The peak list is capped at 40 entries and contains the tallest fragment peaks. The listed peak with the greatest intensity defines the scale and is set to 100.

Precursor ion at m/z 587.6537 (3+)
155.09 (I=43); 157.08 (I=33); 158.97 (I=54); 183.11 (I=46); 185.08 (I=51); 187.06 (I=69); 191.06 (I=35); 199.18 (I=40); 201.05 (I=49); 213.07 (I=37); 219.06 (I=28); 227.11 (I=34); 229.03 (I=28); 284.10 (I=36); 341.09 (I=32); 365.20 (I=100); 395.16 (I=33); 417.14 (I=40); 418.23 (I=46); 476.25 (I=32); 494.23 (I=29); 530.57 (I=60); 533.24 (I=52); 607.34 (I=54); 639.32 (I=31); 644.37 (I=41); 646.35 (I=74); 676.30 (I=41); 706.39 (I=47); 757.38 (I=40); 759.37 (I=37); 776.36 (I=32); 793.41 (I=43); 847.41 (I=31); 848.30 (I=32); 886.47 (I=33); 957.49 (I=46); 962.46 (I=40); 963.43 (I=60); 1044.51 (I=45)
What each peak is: 365.20 y3 | 607.34 y5 | 201.05 b2-H2O | 706.39 y6 | 183.11 y3²⁺ | 793.41 y7 | 155.09 y1 | 191.06 a2 | 639.32 b6 | 494.23 y4 | 219.06 b2
Call: MSGLHISGGQSVLEPIK(+8.01)
P(correct): 99%
Monoisotopic mass: 1759.9382 Da
Mass error: +0.6 ppm
Backbone bonds with an ion: 8 of 16
Source protein: Zinc finger protein 638 (ZNF638, Q14966)
Residues whose order the peaks leave open: M1-S2, G3-I6, S7-Q10, P15-I16

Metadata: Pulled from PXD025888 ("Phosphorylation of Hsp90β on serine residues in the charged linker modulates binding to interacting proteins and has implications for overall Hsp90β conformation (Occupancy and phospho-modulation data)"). Sample from Homo sapiens. Acquisition was done on Orbitrap Fusion. MS2 resolution: low (0.5 m/z tolerance).